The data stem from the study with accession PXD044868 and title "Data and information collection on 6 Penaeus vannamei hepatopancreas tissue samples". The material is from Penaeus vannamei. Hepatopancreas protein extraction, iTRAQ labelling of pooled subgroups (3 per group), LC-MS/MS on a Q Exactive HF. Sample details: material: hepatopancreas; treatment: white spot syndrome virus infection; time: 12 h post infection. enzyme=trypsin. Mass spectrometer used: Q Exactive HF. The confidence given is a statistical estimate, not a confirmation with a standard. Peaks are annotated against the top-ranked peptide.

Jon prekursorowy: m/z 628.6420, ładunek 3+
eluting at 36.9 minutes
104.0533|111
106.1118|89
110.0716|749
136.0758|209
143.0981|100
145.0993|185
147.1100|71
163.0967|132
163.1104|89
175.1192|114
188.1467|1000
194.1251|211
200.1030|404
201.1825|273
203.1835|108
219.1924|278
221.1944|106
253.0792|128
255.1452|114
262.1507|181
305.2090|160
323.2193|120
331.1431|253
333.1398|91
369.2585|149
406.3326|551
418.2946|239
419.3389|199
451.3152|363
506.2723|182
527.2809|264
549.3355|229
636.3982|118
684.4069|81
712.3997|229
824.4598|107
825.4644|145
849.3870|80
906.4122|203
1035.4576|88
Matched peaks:
* 175.1192 = y1
* 506.2723 = y4
* 849.3870 = y7
* 906.4122 = y8
* 1035.4576 = y9
* 418.2946 = b1
* 549.3355 = b2
* 712.3997 = b3
* 255.1452 = y2-NH3
* 684.4069 = a3
* 104.0533 = M immonium
* 110.0716 = H immonium
* 136.0758 = Y immonium
Ranked matches:
1. [iTRAQ8plex]-LMYHEGPMDAYPR (very high)
PTMs: an iTRAQ 8-plex tag on the N-terminus; Elemental formula: C77[13C]7H126N21[15N]O23S2; Monoisotopic mass: 1882.9013 Da; Precursor error: +1.5 ppm; Bond coverage: 8 of 12; From protein: Centaurin-alpha 1-like protein (C7M84_013016, A0A3R7PES1); Residues: 280-292; Observed mass: 1882.904 Da